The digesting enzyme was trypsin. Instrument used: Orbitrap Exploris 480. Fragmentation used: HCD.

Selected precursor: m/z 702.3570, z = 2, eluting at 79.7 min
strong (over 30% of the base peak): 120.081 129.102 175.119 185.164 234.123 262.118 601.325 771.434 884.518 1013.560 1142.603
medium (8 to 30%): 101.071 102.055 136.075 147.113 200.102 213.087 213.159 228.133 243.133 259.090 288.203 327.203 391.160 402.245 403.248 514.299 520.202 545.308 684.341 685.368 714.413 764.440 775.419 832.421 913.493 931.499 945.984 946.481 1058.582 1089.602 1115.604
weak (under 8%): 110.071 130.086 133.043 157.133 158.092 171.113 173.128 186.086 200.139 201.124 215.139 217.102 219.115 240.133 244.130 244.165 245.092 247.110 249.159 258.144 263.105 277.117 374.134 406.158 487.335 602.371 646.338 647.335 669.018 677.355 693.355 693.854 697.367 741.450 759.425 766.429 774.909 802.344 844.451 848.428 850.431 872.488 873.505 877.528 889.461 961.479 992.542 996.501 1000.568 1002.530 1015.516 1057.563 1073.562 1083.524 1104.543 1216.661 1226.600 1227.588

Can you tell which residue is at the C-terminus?
It is arginine (R).

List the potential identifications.
NFEELGLSPEIR (confidence 90%)

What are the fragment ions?
y(7) at 771.434; y(8) at 884.518; y(5) at 601.325; a(2) at 234.123; y(10) at 1142.603; b(2) at 262.118; y(9) at 1013.560; y(1) at 175.119; immonium F at 120.081; b(3) at 391.160; y(4) at 514.299; b(4) at 520.202; y(6) at 714.413; immonium E at 102.055; y(2) at 288.203; internal EL at 243.133; internal EE at 259.090; b(2)-17 at 245.092; internal EL-28 at 215.139; internal LS at 201.124; precursor-17^2 at 693.854; internal GLS-18 at 240.133; internal GLS at 258.144; precursor-18^2 at 693.355; internal FE at 277.117; internal FEE at 406.158; internal LG at 171.113; y(1)-17 at 158.092; b(3)-17 at 374.134; internal LS-28 at 173.128

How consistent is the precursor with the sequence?
The error is -7.0 ppm, given a calculated m/z of 702.3619.

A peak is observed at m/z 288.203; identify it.
The peak at m/z 288.203 is assigned to y(2), which represents the last 2 residues (IR), charge 1+.